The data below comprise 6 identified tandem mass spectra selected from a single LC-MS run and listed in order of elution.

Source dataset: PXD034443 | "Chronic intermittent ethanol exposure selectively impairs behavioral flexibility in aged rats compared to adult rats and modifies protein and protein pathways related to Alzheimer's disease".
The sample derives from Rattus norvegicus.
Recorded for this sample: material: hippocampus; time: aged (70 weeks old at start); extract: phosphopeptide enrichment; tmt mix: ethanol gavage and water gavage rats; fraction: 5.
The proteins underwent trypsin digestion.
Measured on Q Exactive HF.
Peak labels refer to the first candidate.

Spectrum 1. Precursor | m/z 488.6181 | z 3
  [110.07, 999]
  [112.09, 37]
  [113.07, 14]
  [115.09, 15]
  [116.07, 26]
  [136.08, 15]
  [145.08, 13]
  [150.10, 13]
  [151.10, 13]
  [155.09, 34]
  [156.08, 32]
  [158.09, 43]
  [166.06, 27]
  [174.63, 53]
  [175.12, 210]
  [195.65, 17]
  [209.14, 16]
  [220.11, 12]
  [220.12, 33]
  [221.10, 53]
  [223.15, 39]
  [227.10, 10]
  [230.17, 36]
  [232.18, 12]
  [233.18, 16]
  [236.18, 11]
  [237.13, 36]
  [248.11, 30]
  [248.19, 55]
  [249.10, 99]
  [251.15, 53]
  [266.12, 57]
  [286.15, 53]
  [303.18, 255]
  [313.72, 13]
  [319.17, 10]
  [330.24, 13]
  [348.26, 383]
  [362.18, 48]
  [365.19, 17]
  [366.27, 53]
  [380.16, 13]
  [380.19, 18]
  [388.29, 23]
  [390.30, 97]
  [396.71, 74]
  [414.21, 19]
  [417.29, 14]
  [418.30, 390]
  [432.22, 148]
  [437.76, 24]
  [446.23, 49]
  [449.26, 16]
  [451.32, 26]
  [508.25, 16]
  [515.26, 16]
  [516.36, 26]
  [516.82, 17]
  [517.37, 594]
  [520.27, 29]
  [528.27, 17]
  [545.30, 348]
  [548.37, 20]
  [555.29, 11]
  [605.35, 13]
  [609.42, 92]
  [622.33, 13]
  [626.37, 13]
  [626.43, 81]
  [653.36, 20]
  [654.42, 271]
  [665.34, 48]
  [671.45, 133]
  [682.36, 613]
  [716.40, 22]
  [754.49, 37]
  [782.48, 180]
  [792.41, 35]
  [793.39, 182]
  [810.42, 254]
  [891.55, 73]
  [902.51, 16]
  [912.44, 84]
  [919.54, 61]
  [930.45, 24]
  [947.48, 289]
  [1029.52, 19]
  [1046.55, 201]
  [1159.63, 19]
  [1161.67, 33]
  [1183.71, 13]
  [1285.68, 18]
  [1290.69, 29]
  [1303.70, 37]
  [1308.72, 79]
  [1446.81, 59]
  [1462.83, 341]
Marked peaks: 110.07 [imm H], 112.09 [imm R-NH3], 158.09 [y1-NH3], 175.12 [y1], 209.14 [internal-VH-CO], 223.15 [internal-HL-CO], 237.13 [internal-VH], 251.15 [internal-HL], 266.12 [internal-HQ], 286.15 [y2-NH3], 303.18 [y2], 362.18 [internal-HLE-H2O], 365.19 [internal-VHQ], 380.19 [internal-HLE], 390.30 [a1], 396.71 [y6-H2O^2+], 414.21 [y3-H2O], 418.30 [b1], 432.22 [y3], 508.25 [internal-QHLE], 515.26 [y8-NH3^2+], 516.82 [b6^2+], 517.37 [b2], 528.27 [y4-NH3], 545.30 [y4], 626.43 [a3], 654.42 [b3], 665.34 [y5-NH3], 682.36 [y5], 754.49 [a4], 782.48 [b4], 792.41 [y6-H2O], 793.39 [y6-NH3], 810.42 [y6], 891.55 [a5], 902.51 [b5-NH3], 919.54 [b5], 930.45 [y7-NH3], 947.48 [y7], 1029.52 [y8-NH3], 1046.55 [y8], 1161.67 [b7]
Plausible peptides:
* [TMTpro]-IVHQHLEQR - near certain, 99%
Calculated monoisotopic mass: 1462.8329 Da
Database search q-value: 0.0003

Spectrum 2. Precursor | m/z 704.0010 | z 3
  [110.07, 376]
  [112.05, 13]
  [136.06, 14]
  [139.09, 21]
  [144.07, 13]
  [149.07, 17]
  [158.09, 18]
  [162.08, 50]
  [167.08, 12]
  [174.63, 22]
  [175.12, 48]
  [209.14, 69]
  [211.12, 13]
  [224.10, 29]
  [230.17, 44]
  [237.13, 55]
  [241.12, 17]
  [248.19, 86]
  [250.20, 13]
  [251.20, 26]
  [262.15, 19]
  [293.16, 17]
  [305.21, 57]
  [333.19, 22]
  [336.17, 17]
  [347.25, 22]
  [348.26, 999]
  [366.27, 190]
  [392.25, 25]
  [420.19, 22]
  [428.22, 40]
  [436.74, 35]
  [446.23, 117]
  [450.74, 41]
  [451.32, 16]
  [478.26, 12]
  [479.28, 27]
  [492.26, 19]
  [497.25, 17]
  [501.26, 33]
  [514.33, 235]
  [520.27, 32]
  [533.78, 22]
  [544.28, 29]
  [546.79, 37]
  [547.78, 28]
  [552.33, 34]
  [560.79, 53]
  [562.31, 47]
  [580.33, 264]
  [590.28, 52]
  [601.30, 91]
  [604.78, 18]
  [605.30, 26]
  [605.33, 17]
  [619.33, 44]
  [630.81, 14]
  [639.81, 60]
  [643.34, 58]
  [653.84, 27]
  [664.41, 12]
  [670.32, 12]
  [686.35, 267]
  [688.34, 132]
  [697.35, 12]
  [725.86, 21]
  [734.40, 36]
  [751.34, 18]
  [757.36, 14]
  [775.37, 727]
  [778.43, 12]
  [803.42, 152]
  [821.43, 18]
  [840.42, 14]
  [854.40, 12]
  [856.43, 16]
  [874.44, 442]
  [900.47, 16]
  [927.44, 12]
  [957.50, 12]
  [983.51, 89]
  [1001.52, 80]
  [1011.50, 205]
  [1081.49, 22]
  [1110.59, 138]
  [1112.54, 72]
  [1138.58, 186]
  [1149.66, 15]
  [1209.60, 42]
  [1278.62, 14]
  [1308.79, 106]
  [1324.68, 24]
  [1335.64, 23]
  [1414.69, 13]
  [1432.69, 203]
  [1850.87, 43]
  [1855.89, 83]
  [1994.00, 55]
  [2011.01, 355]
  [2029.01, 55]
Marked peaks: 110.07 [imm H], 158.09 [y1-NH3], 175.12 [y1], 209.14 [internal-HV-CO], 237.13 [internal-HV], 262.15 [y2], 305.21 [tag ion], 333.19 [y3], 336.17 [internal-PTH], 392.25 [b1], 479.28 [b2], 497.25 [y10-H2O^2+], 544.28 [y5], 552.33 [a3], 562.31 [b3-H2O], 580.33 [b3], 601.30 [y6], 605.30 [y12^2+], 619.33 [b10-H3PO4^2+], 639.81 [y13-H3PO4^2+], 670.32 [y7-H2O], 688.34 [y7], 734.40 [b5], 757.36 [y8-H2O], 775.37 [y8], 803.42 [b6-H3PO4], 840.42 [b15-H3PO4^2+], 856.43 [y9-H2O], 874.44 [y9], 900.47 [b7-H3PO4], 1001.52 [b8-H3PO4], 1011.50 [y10], 1081.49 [b8-H2O], 1112.54 [y11], 1138.58 [b9-H3PO4], 1209.60 [y12], 1278.62 [y13-H3PO4], 1324.68 [b11-H3PO4], 1432.69 [y15-H3PO4]
Plausible peptides:
* [TMTpro]-SSTPGS[Phospho]PTHVSSGPNASR - near certain, 99%
Calculated monoisotopic mass: 2108.9813 Da
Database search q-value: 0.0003

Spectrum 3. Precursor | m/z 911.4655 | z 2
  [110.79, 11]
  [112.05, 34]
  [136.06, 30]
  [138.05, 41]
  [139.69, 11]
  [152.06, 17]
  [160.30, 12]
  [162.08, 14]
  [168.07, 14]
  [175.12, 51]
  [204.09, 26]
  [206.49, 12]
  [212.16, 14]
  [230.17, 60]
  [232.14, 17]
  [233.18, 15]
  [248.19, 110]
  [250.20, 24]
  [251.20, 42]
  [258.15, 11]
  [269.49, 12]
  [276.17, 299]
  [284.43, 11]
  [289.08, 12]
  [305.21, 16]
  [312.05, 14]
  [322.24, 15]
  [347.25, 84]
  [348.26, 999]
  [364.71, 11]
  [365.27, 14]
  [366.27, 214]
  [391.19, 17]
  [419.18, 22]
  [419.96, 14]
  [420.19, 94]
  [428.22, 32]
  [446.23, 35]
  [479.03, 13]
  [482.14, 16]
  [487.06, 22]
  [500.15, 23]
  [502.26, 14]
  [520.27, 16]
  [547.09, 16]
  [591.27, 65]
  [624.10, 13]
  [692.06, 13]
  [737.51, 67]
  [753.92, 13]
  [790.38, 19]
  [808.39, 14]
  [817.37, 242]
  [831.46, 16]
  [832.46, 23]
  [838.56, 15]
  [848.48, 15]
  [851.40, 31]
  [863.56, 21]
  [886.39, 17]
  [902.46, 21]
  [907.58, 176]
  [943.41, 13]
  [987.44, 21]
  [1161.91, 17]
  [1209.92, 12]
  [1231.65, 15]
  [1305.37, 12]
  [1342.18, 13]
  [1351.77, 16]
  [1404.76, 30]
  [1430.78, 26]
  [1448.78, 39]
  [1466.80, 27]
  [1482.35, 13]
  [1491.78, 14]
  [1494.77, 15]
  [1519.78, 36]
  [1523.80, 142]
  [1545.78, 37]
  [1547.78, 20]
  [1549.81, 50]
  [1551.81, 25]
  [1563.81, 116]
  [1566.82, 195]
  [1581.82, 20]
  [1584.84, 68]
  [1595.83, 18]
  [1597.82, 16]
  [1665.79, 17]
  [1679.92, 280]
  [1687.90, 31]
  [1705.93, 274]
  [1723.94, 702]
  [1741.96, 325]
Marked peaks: 175.12 [y1], 258.15 [y2-H2O], 276.17 [y2], 305.21 [tag ion], 391.19 [y3], 591.27 [y5], 737.51 [b1], 817.37 [y7], 838.56 [b2], 886.39 [y8-H3PO4], 902.46 [parent-H2O^2+], 907.58 [b3-H3PO4], 987.44 [y9-H3PO4], 1231.65 [b5], 1448.78 [b8-H3PO4]
Plausible peptides:
* [TMTpro]-K[TMTpro]TS[Phospho]PEAEDTR - near certain, 99%
Calculated monoisotopic mass: 1820.9167 Da
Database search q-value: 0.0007

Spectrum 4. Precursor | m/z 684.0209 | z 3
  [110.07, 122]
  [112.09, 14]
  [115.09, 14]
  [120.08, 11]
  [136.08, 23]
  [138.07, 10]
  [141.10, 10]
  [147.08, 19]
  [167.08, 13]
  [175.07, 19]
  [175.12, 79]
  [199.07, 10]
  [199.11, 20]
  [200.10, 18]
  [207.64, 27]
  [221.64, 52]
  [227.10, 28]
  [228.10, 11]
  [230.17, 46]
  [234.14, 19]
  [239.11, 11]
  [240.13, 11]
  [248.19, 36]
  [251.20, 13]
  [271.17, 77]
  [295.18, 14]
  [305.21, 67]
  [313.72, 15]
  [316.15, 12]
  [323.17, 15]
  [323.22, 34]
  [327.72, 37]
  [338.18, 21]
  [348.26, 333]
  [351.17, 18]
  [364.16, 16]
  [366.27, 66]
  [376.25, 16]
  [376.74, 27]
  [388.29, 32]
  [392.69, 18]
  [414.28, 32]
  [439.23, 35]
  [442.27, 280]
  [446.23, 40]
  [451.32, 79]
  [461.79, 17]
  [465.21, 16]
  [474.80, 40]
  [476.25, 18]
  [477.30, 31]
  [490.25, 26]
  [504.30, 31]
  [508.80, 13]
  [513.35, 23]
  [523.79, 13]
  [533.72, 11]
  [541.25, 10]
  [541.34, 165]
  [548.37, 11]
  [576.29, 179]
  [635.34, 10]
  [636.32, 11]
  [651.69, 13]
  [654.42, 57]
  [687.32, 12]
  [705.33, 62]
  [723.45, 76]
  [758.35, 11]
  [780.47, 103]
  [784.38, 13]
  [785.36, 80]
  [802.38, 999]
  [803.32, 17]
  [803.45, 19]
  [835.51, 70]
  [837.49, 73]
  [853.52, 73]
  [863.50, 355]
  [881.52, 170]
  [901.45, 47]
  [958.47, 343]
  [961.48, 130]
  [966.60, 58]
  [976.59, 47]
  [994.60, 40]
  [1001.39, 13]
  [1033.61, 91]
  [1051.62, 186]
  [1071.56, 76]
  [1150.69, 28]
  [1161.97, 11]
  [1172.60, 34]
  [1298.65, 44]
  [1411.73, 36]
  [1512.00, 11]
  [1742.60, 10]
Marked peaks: 110.07 [imm H], 112.09 [imm R-NH3], 136.08 [imm Y], 175.12 [y1], 199.11 [internal-PE-CO], 221.64 [b1^2+], 227.10 [internal-PE], 239.11 [internal-HT], 271.17 [b2^2+], 305.21 [tag ion], 327.72 [b3^2+], 338.18 [y2], 364.16 [internal-PEH], 392.69 [y6-H2O^2+], 414.28 [a1], 439.23 [y3], 442.27 [b1], 465.21 [internal-PEHT], 490.25 [b6^2+], 513.35 [a2], 541.34 [b2], 576.29 [y4], 654.42 [b3], 687.32 [y5-H2O], 705.33 [y5], 723.45 [b4-H3PO4], 780.47 [b5-H3PO4], 784.38 [y6-H2O], 785.36 [y6-NH3], 802.38 [y6], 881.52 [b6-H3PO4], 901.45 [y7], 958.47 [y8], 961.48 [b6-H2O], 994.60 [b7-H3PO4], 1051.62 [b8-H3PO4], 1071.56 [y9], 1150.69 [b9-H3PO4], 1172.60 [y10], 1298.65 [y12-H3PO4], 1411.73 [y13-H3PO4]
Plausible peptides:
* [TMTpro]-HVLS[Phospho]GTLGVPEHTYR - near certain, 98%
Calculated monoisotopic mass: 2049.0369 Da
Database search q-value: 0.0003

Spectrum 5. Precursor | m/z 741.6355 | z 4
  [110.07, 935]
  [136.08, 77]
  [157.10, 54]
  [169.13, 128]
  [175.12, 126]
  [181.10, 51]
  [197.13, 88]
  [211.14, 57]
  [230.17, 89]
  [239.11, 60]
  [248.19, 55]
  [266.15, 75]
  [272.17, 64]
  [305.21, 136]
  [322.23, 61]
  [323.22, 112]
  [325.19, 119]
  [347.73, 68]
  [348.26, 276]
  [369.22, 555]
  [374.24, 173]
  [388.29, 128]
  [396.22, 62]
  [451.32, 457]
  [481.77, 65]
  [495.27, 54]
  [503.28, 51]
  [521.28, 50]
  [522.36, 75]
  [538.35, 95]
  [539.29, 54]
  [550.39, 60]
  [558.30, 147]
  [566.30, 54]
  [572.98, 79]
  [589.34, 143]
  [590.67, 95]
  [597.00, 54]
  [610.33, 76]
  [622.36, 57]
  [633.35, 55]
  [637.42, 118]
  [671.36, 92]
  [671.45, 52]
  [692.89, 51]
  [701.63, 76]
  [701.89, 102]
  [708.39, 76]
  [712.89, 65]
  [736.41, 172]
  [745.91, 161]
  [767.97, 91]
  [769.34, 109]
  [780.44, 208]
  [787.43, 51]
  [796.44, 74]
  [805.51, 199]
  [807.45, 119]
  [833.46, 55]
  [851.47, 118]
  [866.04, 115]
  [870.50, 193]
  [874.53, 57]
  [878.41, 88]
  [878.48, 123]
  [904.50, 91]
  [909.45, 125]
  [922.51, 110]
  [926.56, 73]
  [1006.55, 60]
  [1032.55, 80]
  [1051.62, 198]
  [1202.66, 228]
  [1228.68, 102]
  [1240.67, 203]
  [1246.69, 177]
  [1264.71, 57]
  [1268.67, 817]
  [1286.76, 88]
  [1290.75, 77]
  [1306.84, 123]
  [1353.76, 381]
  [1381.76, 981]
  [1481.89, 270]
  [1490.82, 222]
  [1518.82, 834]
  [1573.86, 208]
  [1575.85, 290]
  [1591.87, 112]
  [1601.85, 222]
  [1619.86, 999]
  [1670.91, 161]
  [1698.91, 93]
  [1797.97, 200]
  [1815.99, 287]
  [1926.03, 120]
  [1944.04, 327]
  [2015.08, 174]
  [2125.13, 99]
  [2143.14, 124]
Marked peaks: 110.07 [imm H], 169.13 [internal-PV-CO], 175.12 [y1], 197.13 [internal-PV], 211.14 [internal-PI], 239.11 [internal-HT], 266.15 [internal-PPA], 272.17 [y2], 305.21 [tag ion], 325.19 [internal-PVQ], 369.22 [y3], 396.22 [internal-PVQA], 539.29 [y5-H3PO4], 572.98 [b13^3+], 610.33 [y6-H3PO4], 671.45 [b3], 780.44 [y8-H3PO4], 851.47 [y9-H3PO4], 878.41 [y8], 922.51 [y10-H3PO4], 1051.62 [b7], 1240.67 [a9], 1246.69 [y13-H3PO4], 1268.67 [b9], 1353.76 [a10], 1381.76 [b10], 1490.82 [a11], 1518.82 [b11], 1591.87 [a12], 1601.85 [b12-H2O], 1619.86 [b12], 1698.91 [b13-H2O], 1797.97 [b14-H2O], 1815.99 [b14], 1926.03 [b15-H2O], 1944.04 [b15], 2015.08 [b16], 2125.13 [b18-H2O], 2143.14 [b18]
Plausible peptides:
* [TMTpro]-RPIPPADGC[Carbamidomethyl]LHTPVQAAGLATS[Phospho]PPR - very likely, 90%
* [TMTpro]-RPIPPADGC[Carbamidomethyl]LHTPVQAAGLAT[Phospho]SPPR - long shot, 5%
Calculated monoisotopic mass: 2962.5173 Da

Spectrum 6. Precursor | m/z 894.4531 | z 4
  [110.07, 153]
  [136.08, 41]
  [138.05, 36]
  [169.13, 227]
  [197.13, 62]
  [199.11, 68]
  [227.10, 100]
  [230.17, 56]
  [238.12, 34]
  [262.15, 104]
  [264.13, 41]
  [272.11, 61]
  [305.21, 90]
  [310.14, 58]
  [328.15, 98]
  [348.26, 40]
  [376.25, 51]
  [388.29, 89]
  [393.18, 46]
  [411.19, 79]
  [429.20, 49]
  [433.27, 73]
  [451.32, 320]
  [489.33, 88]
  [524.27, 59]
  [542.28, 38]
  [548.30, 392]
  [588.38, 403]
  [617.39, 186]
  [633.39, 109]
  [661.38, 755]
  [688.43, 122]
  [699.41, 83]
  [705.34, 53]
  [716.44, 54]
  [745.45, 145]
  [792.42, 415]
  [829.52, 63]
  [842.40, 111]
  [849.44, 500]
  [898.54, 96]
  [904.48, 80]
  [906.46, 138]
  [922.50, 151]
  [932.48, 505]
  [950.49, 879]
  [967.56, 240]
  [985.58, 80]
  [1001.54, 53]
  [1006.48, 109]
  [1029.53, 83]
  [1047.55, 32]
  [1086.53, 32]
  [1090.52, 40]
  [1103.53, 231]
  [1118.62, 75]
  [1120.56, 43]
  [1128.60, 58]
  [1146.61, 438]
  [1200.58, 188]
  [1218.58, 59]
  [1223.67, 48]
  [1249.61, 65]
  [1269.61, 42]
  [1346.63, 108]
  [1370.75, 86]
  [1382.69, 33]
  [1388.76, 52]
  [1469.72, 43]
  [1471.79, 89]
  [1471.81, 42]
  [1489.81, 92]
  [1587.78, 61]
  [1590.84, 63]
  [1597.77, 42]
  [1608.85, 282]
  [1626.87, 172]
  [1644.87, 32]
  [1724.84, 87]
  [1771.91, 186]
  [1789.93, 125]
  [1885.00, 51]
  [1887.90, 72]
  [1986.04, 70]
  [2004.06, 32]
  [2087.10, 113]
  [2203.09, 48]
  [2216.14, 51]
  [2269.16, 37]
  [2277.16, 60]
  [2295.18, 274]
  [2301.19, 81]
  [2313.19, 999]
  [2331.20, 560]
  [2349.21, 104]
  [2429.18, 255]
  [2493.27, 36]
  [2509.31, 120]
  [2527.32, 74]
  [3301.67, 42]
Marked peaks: 110.07 [imm H], 136.08 [imm Y], 169.13 [internal-PV-CO], 197.13 [internal-PV], 199.11 [internal-TP], 227.10 [internal-PE], 305.21 [tag ion], 310.14 [internal-PET-H2O], 328.15 [internal-PET], 429.20 [internal-PETT], 433.27 [b1], 451.32 [y1], 524.27 [internal-PVPET], 542.28 [y6^2+], 548.30 [b2], 588.38 [y2], 633.39 [a3], 661.38 [b3], 699.41 [y3-NH3], 705.34 [internal-PETTLY], 716.44 [y3], 792.42 [b4], 829.52 [y4], 849.44 [b5], 898.54 [y5-H3PO4], 922.50 [a6], 932.48 [b6-H2O], 950.49 [b6], 985.58 [y6-H3PO4], 1029.53 [b7-H2O], 1047.55 [b7], 1118.62 [a8], 1128.60 [b8-H2O], 1146.61 [b8], 1388.76 [y9-H3PO4], 1489.81 [y10-H3PO4], 1587.78 [y10], 1626.87 [y11-H3PO4], 1724.84 [y11], 1789.93 [y12-H3PO4], 1887.90 [y12], 2004.06 [y14-H3PO4], 2203.09 [y15], 2331.20 [y17-H3PO4], 2429.18 [y17], 2527.32 [y19-H3PO4]
Plausible peptides:
* [TMTpro]-QDIMGTPVPETTLYHTFQQSS[Phospho]LQHK[TMTpro] - very likely, 85%
* [TMTpro]-QDIMGTPVPETTLYHTFQQS[Phospho]SLQHK[TMTpro] - long shot, 15%
Calculated monoisotopic mass: 3573.7824 Da